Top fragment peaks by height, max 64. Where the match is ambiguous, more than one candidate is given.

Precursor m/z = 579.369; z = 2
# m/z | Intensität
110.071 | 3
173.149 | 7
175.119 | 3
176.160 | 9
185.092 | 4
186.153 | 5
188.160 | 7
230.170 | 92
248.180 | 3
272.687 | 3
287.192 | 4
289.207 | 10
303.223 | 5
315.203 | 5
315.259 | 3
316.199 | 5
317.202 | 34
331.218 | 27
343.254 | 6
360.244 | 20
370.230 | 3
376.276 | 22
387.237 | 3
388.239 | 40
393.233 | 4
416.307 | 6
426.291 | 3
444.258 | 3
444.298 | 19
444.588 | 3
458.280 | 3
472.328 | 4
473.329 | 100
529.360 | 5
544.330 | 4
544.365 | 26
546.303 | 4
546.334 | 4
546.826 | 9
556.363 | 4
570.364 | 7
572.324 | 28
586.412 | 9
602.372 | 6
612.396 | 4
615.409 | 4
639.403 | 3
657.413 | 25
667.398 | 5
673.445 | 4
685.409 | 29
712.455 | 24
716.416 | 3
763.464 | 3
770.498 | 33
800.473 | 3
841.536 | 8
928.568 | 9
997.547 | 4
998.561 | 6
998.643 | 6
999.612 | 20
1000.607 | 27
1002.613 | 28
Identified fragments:
185.092 → internal PS
230.170 → tag ion
289.207 → a1
317.202 → b1
360.244 → a2
370.230 → b2-H2O
376.276 → y1
388.239 → b2
473.329 → y2
544.330 → a4
570.364 → p-H2O++
572.324 → b4
586.412 → y3
657.413 → a5
667.398 → b5-H2O
673.445 → y4
685.409 → b5
770.498 → y5
841.536 → y6
Top candidate: (tmt)-SAPSIPK(tmt)
Assignment confidence: secure
Bond coverage: 6 of 6
Protein match: Malate dehydrogenase, cytoplasmic (Mdh1, O88989)
Position in protein: 143-149
Species: Rattus norvegicus
Neutral mass: 1156.723 Da
Stretches of unproven order: none

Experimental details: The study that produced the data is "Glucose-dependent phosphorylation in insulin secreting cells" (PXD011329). The biological source of the sample is Rattus norvegicus. The sample: strain: INS-1E; material: cell lysate; medium: Krebs-Ringer bicarbonate HEPES buffer; multiplexed conditions: high glucose 16.7 mM and low glucose 2.5 mM at 5, 30 and 60 min. For digestion, trypsin was used. Spectra from LTQ Orbitrap Elite.